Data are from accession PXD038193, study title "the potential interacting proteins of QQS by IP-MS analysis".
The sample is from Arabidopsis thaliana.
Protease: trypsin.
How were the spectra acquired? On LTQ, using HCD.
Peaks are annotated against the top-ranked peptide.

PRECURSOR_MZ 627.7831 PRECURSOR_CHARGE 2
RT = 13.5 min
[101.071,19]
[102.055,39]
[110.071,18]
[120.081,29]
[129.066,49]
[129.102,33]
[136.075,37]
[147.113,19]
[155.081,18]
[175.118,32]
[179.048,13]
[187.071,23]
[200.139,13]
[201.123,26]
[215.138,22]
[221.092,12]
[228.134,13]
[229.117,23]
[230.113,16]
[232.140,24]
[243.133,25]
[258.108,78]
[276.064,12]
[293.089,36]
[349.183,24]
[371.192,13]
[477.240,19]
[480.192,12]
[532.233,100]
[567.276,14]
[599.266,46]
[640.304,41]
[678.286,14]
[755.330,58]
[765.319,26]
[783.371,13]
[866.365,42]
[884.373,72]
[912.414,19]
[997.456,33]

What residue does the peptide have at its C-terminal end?
That is arginine (R).

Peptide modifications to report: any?
The answer is no.

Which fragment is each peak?
y1: 175.118
y3: 349.183
y4: 477.240
y5: 640.304
y6: 755.330
y7: 884.373
y8: 997.456
b2: 129.066
b3: 258.108
b4: 371.192
y7-H2O: 866.365
a2: 101.071
a3: 230.113
GE internal: 187.071
EL-CO internal: 215.138
EL internal: 243.133
imm(E): 102.055
imm(Y): 136.075

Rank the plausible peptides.
AGELEDYQSSR (prob. 99%)

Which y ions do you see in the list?
y1, y3, y4, y5, y6, y7 and y8.

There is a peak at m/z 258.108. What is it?
The ion b3 accounts for m/z 258.108: the first 3 residues (AGE), charge 1+.

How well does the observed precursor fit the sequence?
From the calculated m/z, 627.7835, an error of -0.6 ppm follows.